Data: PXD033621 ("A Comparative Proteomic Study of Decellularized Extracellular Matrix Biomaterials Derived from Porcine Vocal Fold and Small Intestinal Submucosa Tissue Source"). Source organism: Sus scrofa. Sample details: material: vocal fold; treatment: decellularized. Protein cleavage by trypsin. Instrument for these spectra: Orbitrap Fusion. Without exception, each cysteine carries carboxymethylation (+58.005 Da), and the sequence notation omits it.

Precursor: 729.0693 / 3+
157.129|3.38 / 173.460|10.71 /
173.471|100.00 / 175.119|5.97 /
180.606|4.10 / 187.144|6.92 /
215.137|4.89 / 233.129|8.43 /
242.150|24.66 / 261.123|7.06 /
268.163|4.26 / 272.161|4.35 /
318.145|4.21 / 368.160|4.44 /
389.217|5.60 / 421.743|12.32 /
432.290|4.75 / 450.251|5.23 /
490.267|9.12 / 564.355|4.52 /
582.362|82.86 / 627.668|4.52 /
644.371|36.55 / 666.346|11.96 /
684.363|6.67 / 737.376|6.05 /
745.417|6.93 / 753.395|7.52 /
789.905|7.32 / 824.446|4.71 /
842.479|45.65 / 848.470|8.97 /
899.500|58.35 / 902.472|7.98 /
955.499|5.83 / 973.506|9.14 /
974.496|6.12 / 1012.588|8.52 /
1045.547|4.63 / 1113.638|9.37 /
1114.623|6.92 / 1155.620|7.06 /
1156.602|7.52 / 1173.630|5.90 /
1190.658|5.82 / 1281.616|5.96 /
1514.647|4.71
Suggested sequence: LQFTPN[Deamidated]SIAVTLGPYPPGLAK
ID confidence: strong
Other contenders: none
Chemical formula: C103H161N23O29 | Precursor error: +1.4 ppm | Bonds covered: 11 of 20 | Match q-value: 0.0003 | Precursor neutral mass: 2184.186 Da | Order not fixed by the main ion series: L1-Q2, P5-I8, P16-K21
Peak labels: internal-PY-CO at 233.129, b2 at 242.150, internal-PY at 261.123, internal-SIA at 272.161, internal-GPY at 318.145, b3 at 389.217, y8++ at 421.743, y9++ at 450.251, b4 at 490.267, y6 at 582.362, y7 at 745.417, y8 at 842.479, y17++ at 848.470, y9 at 899.500, b8 at 902.472, b9-H2O at 955.499, b9 at 973.506, y10 at 1012.588, y11 at 1113.638, b11-H2O at 1155.620, b11-NH3 at 1156.602, b11 at 1173.630